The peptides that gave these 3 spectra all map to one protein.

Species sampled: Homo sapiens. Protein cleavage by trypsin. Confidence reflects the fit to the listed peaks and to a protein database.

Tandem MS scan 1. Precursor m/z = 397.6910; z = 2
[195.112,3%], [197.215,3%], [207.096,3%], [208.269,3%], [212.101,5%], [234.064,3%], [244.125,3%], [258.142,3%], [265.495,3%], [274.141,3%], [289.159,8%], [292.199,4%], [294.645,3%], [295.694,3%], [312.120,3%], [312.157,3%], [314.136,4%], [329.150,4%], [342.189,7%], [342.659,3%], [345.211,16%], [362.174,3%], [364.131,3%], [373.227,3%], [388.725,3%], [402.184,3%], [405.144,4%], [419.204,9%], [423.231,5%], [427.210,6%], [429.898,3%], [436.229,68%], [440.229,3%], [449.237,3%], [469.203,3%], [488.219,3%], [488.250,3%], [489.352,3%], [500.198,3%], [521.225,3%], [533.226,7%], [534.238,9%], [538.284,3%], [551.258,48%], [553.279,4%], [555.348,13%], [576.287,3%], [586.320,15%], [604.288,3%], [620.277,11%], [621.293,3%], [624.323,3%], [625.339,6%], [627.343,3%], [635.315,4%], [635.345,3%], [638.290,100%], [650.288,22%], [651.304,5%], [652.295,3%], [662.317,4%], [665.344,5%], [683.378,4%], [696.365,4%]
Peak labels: b2 at 244.13; y3 at 289.16; y4-NH3 at 419.20; y4 at 436.23; b4-H2O at 488.22; y5-NH3 at 534.24; y5 at 551.26; b6 at 620.28; y6 at 638.29
Proposed peptide: (+57.02)-VSDFGGR
Reliability: 85%
Runners-up: none

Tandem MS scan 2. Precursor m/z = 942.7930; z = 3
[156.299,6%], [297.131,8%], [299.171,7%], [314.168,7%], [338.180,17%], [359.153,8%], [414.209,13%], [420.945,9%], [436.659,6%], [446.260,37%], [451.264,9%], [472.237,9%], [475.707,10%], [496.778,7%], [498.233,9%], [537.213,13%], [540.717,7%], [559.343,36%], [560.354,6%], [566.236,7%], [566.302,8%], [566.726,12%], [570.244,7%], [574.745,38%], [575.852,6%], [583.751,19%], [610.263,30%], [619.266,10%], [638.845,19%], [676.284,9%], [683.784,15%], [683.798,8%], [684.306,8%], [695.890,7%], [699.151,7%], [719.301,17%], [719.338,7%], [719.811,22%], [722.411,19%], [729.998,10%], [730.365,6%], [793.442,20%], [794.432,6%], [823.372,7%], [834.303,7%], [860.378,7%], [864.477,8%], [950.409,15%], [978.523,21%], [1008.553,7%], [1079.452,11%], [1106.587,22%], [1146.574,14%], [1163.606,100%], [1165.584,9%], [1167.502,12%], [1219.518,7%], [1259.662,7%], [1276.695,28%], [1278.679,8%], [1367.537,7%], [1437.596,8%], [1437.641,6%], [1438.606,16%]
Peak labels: b2-H2O at 297.13; internal-LGQ at 299.17; internal-EAI at 314.17; internal-SAEA at 359.15; b3 at 414.21; y4 at 446.26; b4-NH3 at 498.23; internal-TC(+57.02)FQ at 537.21; y5 at 559.34; y12^2 at 638.85; y6 at 722.41; y7 at 793.44; y8 at 864.48; b7 at 950.41; y9 at 978.52; b8 at 1079.45; y10 at 1106.59; y11-NH3 at 1146.57; y11 at 1163.61; b10-H2O at 1219.52; y12-NH3 at 1259.66; y12 at 1276.70; b12 at 1437.60
Proposed peptide: QWVTC(+57.02)FQESAEAILGQNAAYLGELK
Reliability: 99%
Runners-up: none

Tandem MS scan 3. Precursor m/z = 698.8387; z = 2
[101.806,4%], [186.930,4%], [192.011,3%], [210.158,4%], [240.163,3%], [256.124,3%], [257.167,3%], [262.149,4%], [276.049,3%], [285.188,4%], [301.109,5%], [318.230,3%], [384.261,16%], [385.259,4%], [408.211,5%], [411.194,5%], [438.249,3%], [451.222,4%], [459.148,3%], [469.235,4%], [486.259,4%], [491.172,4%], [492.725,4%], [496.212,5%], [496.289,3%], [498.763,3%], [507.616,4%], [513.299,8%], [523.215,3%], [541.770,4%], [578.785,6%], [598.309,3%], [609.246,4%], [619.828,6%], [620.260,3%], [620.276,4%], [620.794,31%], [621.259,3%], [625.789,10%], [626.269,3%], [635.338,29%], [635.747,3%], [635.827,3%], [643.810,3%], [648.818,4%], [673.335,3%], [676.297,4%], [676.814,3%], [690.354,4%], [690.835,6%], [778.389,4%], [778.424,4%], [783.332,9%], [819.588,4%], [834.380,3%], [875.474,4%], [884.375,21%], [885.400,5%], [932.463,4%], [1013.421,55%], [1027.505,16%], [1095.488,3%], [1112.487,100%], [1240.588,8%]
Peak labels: y2 at 262.15; b2 at 285.19; b3 at 384.26; b4 at 513.30; y5 at 620.26; y10^2 at 620.79; y6 at 783.33; y7 at 884.38; y8 at 1013.42; y9 at 1112.49; y10 at 1240.59
Proposed peptide: (+57.02)-VKVETYNDESR
Reliability: 90%
Runners-up: none

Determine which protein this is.
Replication protein A 70 kDa DNA-binding subunit (RPA1, P27694).

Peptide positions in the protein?
VSDFGGR (383-389), QWVTCFQESAEAILGQNAAYLGELK (527-551), VKVETYNDESR (576-586).

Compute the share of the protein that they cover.
Covered: 43 of 616 residues = 7%.